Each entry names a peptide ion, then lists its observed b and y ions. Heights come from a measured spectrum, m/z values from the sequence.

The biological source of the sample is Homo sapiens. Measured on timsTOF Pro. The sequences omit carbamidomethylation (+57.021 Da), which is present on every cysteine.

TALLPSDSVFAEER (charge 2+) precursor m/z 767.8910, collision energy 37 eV
> 286.176[100] b3+
> 399.260[78] b4+
> 496.313[39] b5+
> 651.310[55] y5+
> 750.378[39] y6+
> 837.410[42] y7+
> 952.437[42] y8+
> 1039.469[42] y9+
> 1136.522[83] y10+
> 1249.606[45] y11+

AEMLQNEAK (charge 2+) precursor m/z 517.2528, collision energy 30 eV
> 332.127[28] b3+
> 347.193[69] y3+
> 461.235[60] y4+
> 573.270[61] b5+
> 589.294[69] y5+
> 687.313[63] b6+
> 702.378[100] y6+
> 833.419[53] y7+
> 962.461[34] y8+

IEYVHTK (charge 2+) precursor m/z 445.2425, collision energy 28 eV
> 385.219[74] y3+
> 484.288[40] y4+
> 642.325[29] b5+
> 647.351[45] y5+
> 776.394[100] y6+

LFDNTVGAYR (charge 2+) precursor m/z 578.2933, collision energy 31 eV
> 376.187[30] b3+
> 409.219[58] y3+
> 466.241[38] y4+
> 565.309[42] y5+
> 591.277[59] b5+
> 666.357[34] y6+
> 780.400[37] y7+
> 818.404[54] b8+
> 895.427[100] y8+
> 1042.495[42] y9+

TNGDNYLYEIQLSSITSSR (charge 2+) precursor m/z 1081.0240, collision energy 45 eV
> 349.183[74] y3+
> 650.347[61] y6+
> 737.379[57] y7+
> 850.463[93] y8+
> 941.400[62] b8+
> 978.521[100] y9+
> 1091.605[40] y10+
> 1220.648[54] y11+
> 1383.711[55] y12+
> 1496.796[62] y13+
> 1659.859[27] y14+

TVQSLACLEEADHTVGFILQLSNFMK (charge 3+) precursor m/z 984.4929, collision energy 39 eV
> 416.214[63] b4+
> 529.298[60] b5+
> 626.297[66] y5+
> 739.381[46] y6+
> 749.410[100] y13++
> 817.940[59] y14++
> 867.439[52] y7+
> 873.450[54] b8+
> 980.523[71] y8+
> 1093.607[37] y9+
> 1163.591[86] b21++
> 1176.572[68] y20++

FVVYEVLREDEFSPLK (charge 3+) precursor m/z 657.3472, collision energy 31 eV
> 247.144[68] b2+
> 260.197[100] y2+
> 346.213[47] b3+
> 591.350[59] y5+
> 731.383[68] y12++
> 812.914[74] y13++
> 862.449[78] y14++
> 1379.684[26] b11+

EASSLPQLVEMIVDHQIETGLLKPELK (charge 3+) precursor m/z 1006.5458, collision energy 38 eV
> 375.151[67] b4+
> 486.292[47] y4+
> 488.235[58] b5+
> 925.499[31] b9+
> 1010.506[16] b18++
> 1096.603[100] y19++
> 1265.701[50] y22++
> 1266.672[35] b23++
> 1365.759[95] y24++
> 1505.869[8] y13+

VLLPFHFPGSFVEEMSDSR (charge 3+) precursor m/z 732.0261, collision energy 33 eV
> 262.151[91] y2+
> 377.178[100] y3+
> 464.210[90] y4+
> 550.240[58] y9++
> 595.250[100] y5+
> 621.837[63] b11++
> 707.424[39] b6+
> 724.293[78] y6+
> 812.857[59] y14++
> 853.336[66] y7+
> 854.492[58] b7+
> 934.917[87] y16++
> 952.404[68] y8+
> 966.964[82] b17++
> 991.459[16] y17++
> 1048.001[69] y18++
> 1095.599[41] b10+
> 1242.667[90] b11+
> 1340.579[62] y12+
> 1470.778[28] b13+

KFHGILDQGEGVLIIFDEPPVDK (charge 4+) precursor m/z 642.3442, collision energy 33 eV
> 276.171[53] b2+
> 413.230[47] b3+
> 458.261[55] y4+
> 470.251[100] b4+
> 473.729[29] y8++
> 555.314[78] y5+
> 591.799[74] b11++
> 641.333[93] b12++
> 684.356[64] y6+
> 697.875[66] b13++
> 799.383[37] y7+
> 811.446[7] b7+
> 878.462[44] y16++
> 946.452[61] y8+
> 1172.620[19] y10+
> 1182.590[42] b11+
> 1281.659[25] b12+

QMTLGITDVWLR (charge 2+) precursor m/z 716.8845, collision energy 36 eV
> 474.282[35] y3+
> 573.351[41] y4+
> 688.378[19] y5+
> 789.425[5] y6+
> 902.509[43] y7+
> 959.531[100] y8+
> 1072.615[20] y9+
> 1173.663[39] y10+
> 1304.703[38] y11+

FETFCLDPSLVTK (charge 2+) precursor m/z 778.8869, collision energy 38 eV
> 248.160[45] y2+
> 277.118[73] b2+
> 347.229[26] y3+
> 378.166[37] b3+
> 460.313[42] y4+
> 525.234[33] b4+
> 547.345[51] y5+
> 644.398[63] y6+
> 685.265[41] b5+
> 759.425[100] y7+
> 798.349[27] b6+
> 872.509[8] y8+
> 913.376[34] b7+
> 1032.539[59] y9+
> 1179.608[27] y10+
> 1210.545[20] b10+
> 1280.656[26] y11+
> 1309.613[38] b11+